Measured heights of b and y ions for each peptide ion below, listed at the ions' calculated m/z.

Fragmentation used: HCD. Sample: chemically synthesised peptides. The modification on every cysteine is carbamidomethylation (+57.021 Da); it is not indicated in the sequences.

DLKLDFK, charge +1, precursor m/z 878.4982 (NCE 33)
```
147.113|270 = y1
229.118|150 = b2
294.181|909 = y2
357.213|639 = b3
409.208|679 = y3
470.297|999 = b4
522.292|869 = y4
585.324|919 = b5
650.387|440 = y5
732.393|350 = b6
763.471|210 = y6
```

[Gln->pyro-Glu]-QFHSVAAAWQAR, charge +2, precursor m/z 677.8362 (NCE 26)
```
175.119|70 = y1
246.156|50 = y2
374.215|90 = y3
396.167|480 = b3
483.199|440 = b4
548.786|290 = y10++
560.294|190 = y4
582.267|290 = b5
631.331|310 = y5
653.304|360 = b6
702.368|500 = y6
724.341|170 = b7
773.405|999 = y7
795.378|120 = b8
872.474|340 = y8
959.506|519 = y9
981.458|30 = b9
1109.516|20 = b10
1180.553|10 = b11
```

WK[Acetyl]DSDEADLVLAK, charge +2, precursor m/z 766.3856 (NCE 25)
```
147.113|50 = y1
218.150|120 = y2
331.234|220 = y3
357.192|470 = b2
430.302|70 = y4
472.219|110 = b3
543.386|60 = y5
551.738|20 = b9++
559.251|30 = b4
601.272|70 = b10++
657.814|30 = b11++
658.413|60 = y6
673.346|140 = y12++
674.278|40 = b5
693.333|10 = b12++
729.451|110 = y7
803.321|10 = b6
858.493|120 = y8
874.358|10 = b7
973.520|80 = y9
989.385|40 = b8
1060.552|210 = y10
1102.469|40 = b9
1175.579|999 = y11
1201.537|50 = b10
1314.621|20 = b11
1345.685|120 = y12
```

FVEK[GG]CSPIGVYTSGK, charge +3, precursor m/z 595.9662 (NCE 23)
```
147.113|10 = y1
204.134|10 = y2
247.144|290 = b2
278.142|10 = y5++
291.166|40 = y3
327.676|20 = y6++
356.187|20 = y7++
376.187|60 = b3
389.681|20 = b5++
392.214|70 = y4
433.197|70 = b6++
461.256|380 = y9++
481.724|150 = b7++
504.772|60 = y10++
538.266|120 = b8++
555.277|300 = y5
566.776|60 = b9++
584.787|50 = y11++
616.311|40 = b10++
618.325|40 = b4
654.346|100 = y6
705.856|130 = y12++
711.367|999 = y7
770.377|679 = y13++
778.355|40 = b5
819.911|130 = y14++
820.393|80 = b14++
824.451|120 = y8
865.387|190 = b6
921.504|260 = y9
1008.536|50 = y10
1075.524|20 = b8
1132.546|20 = b9
1168.567|40 = y11
```

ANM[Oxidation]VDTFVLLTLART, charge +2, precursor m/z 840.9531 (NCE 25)
```
186.087|160 = b2
276.167|250 = y2
333.123|989 = b3
347.204|390 = y3
432.191|410 = b4
460.288|509 = y4
547.218|220 = b5
561.336|999 = y5
648.266|160 = b6
674.420|669 = y6
748.413|150 = y13++
781.424|270 = b14++
787.504|839 = y7
795.334|200 = b7
805.435|50 = y14++
886.572|579 = y8
894.403|200 = b8
1007.487|150 = b9
1033.641|390 = y9
1120.571|150 = b10
1134.688|320 = y10
1221.618|70 = b11
1249.715|759 = y11
1334.702|10 = b12
1348.783|380 = y12
1405.740|20 = b13
1495.819|40 = y13
```